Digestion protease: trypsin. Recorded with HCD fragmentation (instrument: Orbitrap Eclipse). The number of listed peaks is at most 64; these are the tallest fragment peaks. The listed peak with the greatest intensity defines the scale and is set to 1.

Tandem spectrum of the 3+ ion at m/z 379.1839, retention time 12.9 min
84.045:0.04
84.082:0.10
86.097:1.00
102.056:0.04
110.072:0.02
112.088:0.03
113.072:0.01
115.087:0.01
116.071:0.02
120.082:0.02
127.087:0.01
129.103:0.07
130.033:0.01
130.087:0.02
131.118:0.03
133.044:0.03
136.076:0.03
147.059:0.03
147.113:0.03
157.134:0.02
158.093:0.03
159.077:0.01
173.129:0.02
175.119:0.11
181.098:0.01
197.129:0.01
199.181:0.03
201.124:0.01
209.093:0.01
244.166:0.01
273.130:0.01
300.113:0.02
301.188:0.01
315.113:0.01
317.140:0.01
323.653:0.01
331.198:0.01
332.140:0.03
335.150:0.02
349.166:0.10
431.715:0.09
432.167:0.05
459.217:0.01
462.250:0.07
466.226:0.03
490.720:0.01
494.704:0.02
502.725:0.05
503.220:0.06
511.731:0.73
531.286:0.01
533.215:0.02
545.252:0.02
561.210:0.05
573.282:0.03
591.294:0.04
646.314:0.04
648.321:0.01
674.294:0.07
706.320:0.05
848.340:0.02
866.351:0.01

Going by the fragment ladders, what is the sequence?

Precursor m/z = 379.1839, charge = 3+, neutral mass = 1134.530 Da.

Take water plus a proton (19.018) as the start and read the y series from the C-terminus:
y1 175.119: +156.101 = R
y 349.166: +174.047 = tentatively S + S
y 462.250: +113.084 = L/I
y 591.294: +129.044 = E
y 706.320: +115.026 = D
Intact peptide (MH+) less the final y ion: 429.22 = a gap (residues unknown)

b series, read from the N-terminus, beginning at a proton (1.007):
b 545.252: +544.245 = a gap (residues unknown)
b 674.294: +129.042 = E
Delta mass, final b ion to full peptide (MH+ minus water): 443.23 = a gap (residues unknown)

So far the sequence reads [gap 429.22]DEL[gap 174.047]R, with masses in place of the unread parts. Read L as L or I.

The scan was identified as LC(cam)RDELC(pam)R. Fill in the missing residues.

429.22 = LC(cam)R (calculated 429.216)
174.047 = C(pam) (calculated 174.046)
Its calculated mass is 1134.527 Da, and the precursor gives 1134.530.

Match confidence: high, 90%
Assignments:
84.05,immonium E-H2O
86.10,immonium L/I
102.06,immonium E
112.09,immonium R-NH3
133.04,immonium C(cam)
158.09,y1-NH3
175.12,y1
273.13,b4²⁺
317.14,C(cam)R internal
332.14,y2-NH3
349.17,y2
431.72,y6²⁺
432.17,C(cam)RD internal
462.25,y3
502.73,y7-H2O²⁺
503.22,y7-NH3²⁺
511.73,y7²⁺
545.25,b4
561.21,C(cam)RDE internal
573.28,y4-H2O
591.29,y4
674.29,b5
706.32,y5